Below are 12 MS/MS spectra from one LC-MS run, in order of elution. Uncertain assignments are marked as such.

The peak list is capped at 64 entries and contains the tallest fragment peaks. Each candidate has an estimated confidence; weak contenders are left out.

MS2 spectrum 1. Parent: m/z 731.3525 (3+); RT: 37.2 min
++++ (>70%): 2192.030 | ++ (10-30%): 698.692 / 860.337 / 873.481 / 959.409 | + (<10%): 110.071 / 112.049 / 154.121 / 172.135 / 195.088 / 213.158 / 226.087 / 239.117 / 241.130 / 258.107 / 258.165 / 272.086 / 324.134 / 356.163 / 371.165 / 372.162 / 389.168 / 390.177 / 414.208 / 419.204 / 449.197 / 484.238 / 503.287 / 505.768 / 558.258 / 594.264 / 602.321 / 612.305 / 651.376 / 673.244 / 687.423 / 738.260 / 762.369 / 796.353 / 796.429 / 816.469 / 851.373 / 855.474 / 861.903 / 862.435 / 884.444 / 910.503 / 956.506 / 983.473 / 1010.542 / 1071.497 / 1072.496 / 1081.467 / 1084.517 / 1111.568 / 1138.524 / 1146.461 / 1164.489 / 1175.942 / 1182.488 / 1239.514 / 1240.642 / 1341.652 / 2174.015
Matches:
#1 TRSS[+79.9663]PELTETHGEALLQSR 50%
#2 TRS[+79.9663]SPELTETHGEALLQSR 40%
#3 T[+79.9663]RSSPELTETHGEALLQSR 10%
Ion assignments, taking the likeliest candidate: [(110.071, "immonium H"), (241.130, "b2-17"), (258.107, "int GEA"), (414.208, "b4-98"), (503.287, "y4"), (505.768, "y9^2"), (612.305, "y11-17^2"), (687.423, "y6"), (698.692, "precursor-98^3"), (816.469, "y7"), (851.373, "b7"), (855.474, "y8-18"), (873.481, "y8"), (983.473, "b9-98"), (1010.542, "y9"), (1081.467, "b9"), (1084.517, "b10-98"), (1111.568, "y10"), (1164.489, "b10-18"), (1182.488, "b10"), (1240.642, "y11"), (1341.652, "y12"), (2192.030, "precursor")]

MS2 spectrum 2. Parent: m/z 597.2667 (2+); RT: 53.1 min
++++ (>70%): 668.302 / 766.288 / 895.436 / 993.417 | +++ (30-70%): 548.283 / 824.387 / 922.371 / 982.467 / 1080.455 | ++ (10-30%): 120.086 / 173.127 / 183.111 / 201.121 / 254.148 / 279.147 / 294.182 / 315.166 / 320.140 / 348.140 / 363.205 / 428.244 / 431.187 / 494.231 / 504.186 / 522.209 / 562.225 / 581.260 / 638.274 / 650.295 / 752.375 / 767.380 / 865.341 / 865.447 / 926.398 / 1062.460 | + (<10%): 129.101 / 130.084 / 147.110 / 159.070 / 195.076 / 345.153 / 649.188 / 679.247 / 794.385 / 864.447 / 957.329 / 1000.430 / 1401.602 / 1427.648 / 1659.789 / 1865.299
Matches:
#1 ISAGVSSMS[+79.9663]FK 95%
Precursor error: -0.9 ppm | Order taken from the database: S7-S9
Ion assignments: [(129.101, "y1-18"), (130.084, "y1-17"), (147.110, "y1"), (173.127, "a2"), (183.111, "b2-18"), (201.121, "b2"), (254.148, "b3-18"), (294.182, "y2"), (315.166, "int SAGV"), (363.205, "y3-98"), (428.244, "b5"), (494.231, "y4-98"), (548.283, "precursor-98^2"), (581.260, "y5-98"), (668.302, "y6-98"), (679.247, "y5"), (766.288, "y6"), (767.380, "y7-98"), (824.387, "y8-98"), (865.341, "y7"), (895.436, "y9-98"), (922.371, "y8"), (982.467, "y10-98"), (993.417, "y9"), (1080.455, "y10")]

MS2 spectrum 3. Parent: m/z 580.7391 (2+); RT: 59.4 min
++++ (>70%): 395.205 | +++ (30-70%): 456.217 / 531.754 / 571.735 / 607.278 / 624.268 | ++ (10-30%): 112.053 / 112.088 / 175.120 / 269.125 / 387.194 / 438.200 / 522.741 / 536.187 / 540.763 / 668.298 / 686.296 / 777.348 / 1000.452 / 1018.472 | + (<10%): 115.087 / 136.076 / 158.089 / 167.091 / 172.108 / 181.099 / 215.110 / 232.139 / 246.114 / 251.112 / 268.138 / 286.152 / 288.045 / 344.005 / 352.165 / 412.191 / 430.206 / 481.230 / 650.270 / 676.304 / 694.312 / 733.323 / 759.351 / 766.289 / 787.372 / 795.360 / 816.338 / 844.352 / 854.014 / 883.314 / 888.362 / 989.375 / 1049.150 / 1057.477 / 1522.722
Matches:
#1 ERTS[+79.9663]PDYGR 95%
Precursor error: -2.0 ppm | Order taken from the database: E1-R2, P5-D6
Ion assignments: [(112.088, "immonium R-17"), (136.076, "immonium Y"), (158.089, "y1-17"), (175.120, "y1"), (215.110, "y2-17"), (232.139, "y2"), (268.138, "b2-18"), (269.125, "b2-17"), (286.152, "b2"), (387.194, "b3"), (395.205, "y3"), (456.217, "b4-98"), (531.754, "precursor-98^2"), (536.187, "b4-18"), (571.735, "precursor-18^2"), (607.278, "y5"), (668.298, "b6-98"), (676.304, "y6-98"), (766.289, "b6"), (777.348, "y7-98")]

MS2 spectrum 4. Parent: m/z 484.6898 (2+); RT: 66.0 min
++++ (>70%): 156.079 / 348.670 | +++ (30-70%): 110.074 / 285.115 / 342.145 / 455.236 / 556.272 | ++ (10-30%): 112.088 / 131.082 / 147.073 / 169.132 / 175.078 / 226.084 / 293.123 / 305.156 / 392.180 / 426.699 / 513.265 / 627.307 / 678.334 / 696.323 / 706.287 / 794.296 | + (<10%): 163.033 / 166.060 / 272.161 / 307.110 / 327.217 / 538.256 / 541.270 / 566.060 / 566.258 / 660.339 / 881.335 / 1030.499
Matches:
#1 SSS[+79.9663]ATLGEH 90%
#2 SS[+79.9663]SATLGEH 5%
Precursor error: +0.2 ppm | Order taken from the database: T5-L6
Ion assignments, taking the likeliest candidate: [(110.074, "immonium H"), (156.079, "y1"), (272.161, "int TLG"), (285.115, "y2"), (305.156, "y6-18^2"), (342.145, "y3"), (348.670, "y7-98^2"), (392.180, "y8-98^2"), (538.256, "y5-18"), (556.272, "y5"), (627.307, "y6"), (696.323, "y7-98"), (794.296, "y7"), (881.335, "y8")]

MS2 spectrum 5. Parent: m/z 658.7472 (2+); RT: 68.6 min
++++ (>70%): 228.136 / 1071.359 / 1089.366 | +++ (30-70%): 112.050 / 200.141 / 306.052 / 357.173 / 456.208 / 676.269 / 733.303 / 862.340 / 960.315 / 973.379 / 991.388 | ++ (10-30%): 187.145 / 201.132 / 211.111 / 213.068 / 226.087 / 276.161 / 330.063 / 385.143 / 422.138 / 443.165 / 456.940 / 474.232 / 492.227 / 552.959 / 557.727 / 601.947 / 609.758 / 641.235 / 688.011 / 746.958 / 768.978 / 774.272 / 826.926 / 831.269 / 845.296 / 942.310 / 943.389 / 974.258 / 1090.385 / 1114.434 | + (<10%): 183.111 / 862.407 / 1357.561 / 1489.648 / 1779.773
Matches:
#1 NLEEGS[+79.9663]DESEK 75%
#2 NLEEGSDES[+79.9663]EK 20%
Ion assignments, taking the likeliest candidate: [(200.141, "a2"), (211.111, "b2-17"), (228.136, "b2"), (276.161, "y2"), (357.173, "b3"), (492.227, "y4"), (609.758, "precursor-98^2"), (676.269, "y6-98"), (733.303, "y7-98"), (831.269, "y7"), (862.340, "y8-98"), (942.310, "y8-18"), (960.315, "y8"), (991.388, "y9-98"), (1071.359, "y9-18"), (1089.366, "y9")]

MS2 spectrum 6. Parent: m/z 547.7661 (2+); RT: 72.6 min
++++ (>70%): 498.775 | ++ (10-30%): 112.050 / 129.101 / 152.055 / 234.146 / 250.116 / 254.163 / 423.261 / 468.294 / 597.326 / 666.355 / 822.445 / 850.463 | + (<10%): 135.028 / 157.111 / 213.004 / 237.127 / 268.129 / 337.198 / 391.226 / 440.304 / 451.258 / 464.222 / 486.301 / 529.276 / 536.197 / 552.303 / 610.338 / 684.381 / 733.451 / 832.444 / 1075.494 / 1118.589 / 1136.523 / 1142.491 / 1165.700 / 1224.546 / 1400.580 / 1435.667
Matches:
#1 RPTLES[+79.9663]PSK 95%
Precursor error: +0.7 ppm | Order taken from the database: R1-P2, T3-L4, S6-P7, S8-K9
Ion assignments: [(129.101, "y1-18"), (234.146, "y2"), (254.163, "b2"), (337.198, "b3-18"), (451.258, "b4-17"), (468.294, "b4"), (498.775, "precursor-98^2"), (597.326, "b5"), (666.355, "b6-98")]

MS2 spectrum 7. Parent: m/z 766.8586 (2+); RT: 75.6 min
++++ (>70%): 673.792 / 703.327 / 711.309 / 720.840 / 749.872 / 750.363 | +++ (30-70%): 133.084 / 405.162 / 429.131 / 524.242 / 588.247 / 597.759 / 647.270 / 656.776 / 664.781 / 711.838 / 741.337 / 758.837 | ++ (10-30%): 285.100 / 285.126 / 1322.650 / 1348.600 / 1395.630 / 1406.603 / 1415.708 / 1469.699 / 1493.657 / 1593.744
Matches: no peptide assigned

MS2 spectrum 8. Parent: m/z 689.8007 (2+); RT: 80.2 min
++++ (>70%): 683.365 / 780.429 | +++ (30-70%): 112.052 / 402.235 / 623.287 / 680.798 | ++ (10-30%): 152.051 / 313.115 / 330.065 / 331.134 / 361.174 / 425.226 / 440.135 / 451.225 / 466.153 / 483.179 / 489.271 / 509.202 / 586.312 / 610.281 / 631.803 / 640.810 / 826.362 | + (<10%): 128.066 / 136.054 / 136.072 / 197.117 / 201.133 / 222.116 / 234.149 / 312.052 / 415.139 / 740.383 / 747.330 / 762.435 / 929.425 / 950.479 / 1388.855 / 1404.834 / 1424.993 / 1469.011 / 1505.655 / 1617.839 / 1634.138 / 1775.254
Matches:
#1 QSDTS[+79.9663]PPPSPASK 95%
Precursor error: +4.0 ppm | Order taken from the database: Q1-S5, P10-A11, S12-K13
Ion assignments: [(234.149, "y2"), (313.115, "b3-18"), (402.235, "y4"), (415.139, "b4-17"), (425.226, "y9-98^2"), (489.271, "y5"), (586.312, "y6"), (640.810, "precursor-98^2"), (680.798, "precursor-18^2"), (683.365, "y7"), (780.429, "y8"), (929.425, "y9-18"), (950.479, "y10-98")]

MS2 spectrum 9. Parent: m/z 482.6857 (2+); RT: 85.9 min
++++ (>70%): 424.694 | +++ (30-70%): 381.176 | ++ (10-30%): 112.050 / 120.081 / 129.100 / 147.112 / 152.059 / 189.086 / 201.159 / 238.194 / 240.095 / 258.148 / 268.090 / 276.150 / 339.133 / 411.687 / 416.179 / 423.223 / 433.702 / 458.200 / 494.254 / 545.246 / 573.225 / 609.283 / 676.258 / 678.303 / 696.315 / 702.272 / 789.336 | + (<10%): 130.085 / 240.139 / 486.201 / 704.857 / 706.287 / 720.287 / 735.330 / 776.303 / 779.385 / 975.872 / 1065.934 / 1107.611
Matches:
#1 STS[+79.9663]DAFEK 60%
#2 S[+79.9663]TSDAFEK 25%
#3 ST[+79.9663]SDAFEK 15%
Ion assignments, taking the likeliest candidate: [(120.081, "immonium F"), (129.100, "y1-18"), (130.085, "y1-17"), (147.112, "y1"), (189.086, "b2"), (258.148, "y2-18"), (276.150, "y2"), (423.223, "y3"), (433.702, "precursor-98^2"), (494.254, "y4"), (609.283, "y5"), (678.303, "y6-98"), (720.287, "b7-98")]

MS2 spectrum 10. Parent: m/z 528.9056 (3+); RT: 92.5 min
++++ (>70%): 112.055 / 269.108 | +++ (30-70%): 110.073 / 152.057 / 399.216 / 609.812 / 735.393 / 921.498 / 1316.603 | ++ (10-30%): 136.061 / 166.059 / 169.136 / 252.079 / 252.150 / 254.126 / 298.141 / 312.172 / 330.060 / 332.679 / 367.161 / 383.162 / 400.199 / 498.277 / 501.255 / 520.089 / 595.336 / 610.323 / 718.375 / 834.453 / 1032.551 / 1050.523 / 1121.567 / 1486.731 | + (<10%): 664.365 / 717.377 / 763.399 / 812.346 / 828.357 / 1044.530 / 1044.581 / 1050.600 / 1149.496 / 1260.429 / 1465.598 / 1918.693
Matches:
#1 MHPAESVAS[+79.9663]PVSHR 99%
Precursor error: +2.1 ppm | Order taken from the database: M1-H2, P3-S9, H13-R14
Ion assignments: [(110.073, "immonium H"), (269.108, "b2"), (298.141, "int PAE"), (312.172, "y2"), (332.679, "y6-98^2"), (399.216, "y3"), (498.277, "y4"), (595.336, "y5"), (609.812, "y12-98^2"), (664.365, "y6-98"), (735.393, "y7-98"), (834.453, "y8-98"), (921.498, "y9-98"), (1050.523, "y10-98"), (1121.567, "y11-98"), (1316.603, "y12")]

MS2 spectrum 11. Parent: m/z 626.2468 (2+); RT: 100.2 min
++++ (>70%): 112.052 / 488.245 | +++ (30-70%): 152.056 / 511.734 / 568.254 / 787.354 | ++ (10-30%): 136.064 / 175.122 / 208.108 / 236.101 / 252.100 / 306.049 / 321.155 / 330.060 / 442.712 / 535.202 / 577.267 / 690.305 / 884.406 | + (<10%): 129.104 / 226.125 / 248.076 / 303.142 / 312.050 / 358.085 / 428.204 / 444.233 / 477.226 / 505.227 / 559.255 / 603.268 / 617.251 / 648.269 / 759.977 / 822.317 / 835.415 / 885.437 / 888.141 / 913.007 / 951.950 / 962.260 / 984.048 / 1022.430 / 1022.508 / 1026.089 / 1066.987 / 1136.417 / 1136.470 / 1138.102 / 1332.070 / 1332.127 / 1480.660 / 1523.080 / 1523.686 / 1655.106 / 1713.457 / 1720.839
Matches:
#1 [+42.0106]-ASS[+79.9663]PPSDPTDR 85%
#2 [+42.0106]-AS[+79.9663]SPPSDPTDR 10%
Precursor error: -2.1 ppm | Order taken from the database: A1-S3, P8-D10
Ion assignments, taking the likeliest candidate: [(175.122, "y1"), (442.712, "y8^2"), (477.226, "y9-98^2"), (488.245, "y4"), (577.267, "precursor-98^2"), (603.268, "y5"), (617.251, "precursor-18^2"), (690.305, "y6"), (787.354, "y7"), (884.406, "y8")]

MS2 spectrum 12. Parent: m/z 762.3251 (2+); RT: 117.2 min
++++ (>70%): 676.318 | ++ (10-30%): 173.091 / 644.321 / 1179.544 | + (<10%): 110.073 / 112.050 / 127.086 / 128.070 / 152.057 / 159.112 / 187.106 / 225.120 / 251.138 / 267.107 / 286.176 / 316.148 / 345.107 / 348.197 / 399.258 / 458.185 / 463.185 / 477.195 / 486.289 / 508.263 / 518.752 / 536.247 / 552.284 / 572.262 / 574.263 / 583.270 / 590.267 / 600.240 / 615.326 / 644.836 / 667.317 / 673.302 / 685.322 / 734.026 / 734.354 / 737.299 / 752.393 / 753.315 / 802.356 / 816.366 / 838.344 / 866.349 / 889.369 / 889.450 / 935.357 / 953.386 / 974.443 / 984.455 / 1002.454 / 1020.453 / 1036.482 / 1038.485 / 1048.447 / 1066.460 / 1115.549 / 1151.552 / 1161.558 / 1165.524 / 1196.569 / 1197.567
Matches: unknown

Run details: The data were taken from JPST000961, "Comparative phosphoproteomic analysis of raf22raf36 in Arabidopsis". Sample species: Arabidopsis thaliana. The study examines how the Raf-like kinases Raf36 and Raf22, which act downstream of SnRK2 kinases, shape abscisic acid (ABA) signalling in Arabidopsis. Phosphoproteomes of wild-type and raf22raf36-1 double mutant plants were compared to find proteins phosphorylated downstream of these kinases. Enzymatic digestion was performed using trypsin. Which instrument? TripleTOF 5600.